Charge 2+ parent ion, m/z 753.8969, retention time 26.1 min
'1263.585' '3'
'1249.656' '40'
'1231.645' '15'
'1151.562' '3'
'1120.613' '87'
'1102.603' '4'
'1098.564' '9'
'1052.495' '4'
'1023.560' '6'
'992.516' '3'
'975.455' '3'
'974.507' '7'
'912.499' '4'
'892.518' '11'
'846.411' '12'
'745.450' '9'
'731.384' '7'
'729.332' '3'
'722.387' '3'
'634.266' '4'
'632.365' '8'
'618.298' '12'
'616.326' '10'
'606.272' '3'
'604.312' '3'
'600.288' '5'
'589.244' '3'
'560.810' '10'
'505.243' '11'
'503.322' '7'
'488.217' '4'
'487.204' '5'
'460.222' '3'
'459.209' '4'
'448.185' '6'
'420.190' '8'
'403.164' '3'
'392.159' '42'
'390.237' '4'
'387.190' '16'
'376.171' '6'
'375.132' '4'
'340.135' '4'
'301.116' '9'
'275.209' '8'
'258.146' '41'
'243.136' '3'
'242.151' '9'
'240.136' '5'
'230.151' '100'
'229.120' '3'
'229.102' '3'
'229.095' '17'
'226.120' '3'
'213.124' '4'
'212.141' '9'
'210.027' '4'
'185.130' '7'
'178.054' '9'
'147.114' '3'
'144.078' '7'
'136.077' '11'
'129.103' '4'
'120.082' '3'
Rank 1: (cam)-SIEPMFLEIDKK (confidence 50%)
Observed mass: 1505.779 Da
Assigned peaks: 120.082 [F immonium], 129.103 [y_1-H2O], 147.114 [y_1], 229.102 [internal PM], 229.120 [internal ID], 230.151 [a_2], 240.136 [b_2-H2O], 243.136 [internal IE], 258.146 [b_2], 275.209 [y_2], 376.171 [internal PMF], 387.190 [b_3], 390.237 [y_3], 503.322 [y_4], 560.810 [y_9++], 616.326 [y_10-H2O++], 618.298 [internal PMFLE], 632.365 [y_5], 731.384 [internal PMFLEI], 745.450 [y_6], 892.518 [y_7], 1023.560 [y_8], 1102.603 [y_9-H2O], 1120.613 [y_9], 1231.645 [y_10-H2O], 1249.656 [y_10]

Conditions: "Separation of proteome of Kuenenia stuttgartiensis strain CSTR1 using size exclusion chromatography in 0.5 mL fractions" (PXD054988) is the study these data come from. Sampled organism(s): Candidatus Kuenenia stuttgartensis. The sample: run type: fraction series; strain: CSTR1; material: cell extract; extract: size exclusion fraction F3 (0.5 mL); fraction: F3. The enzyme used for digestion was trypsin. MS instrument: Orbitrap Fusion | fragmentation: HCD.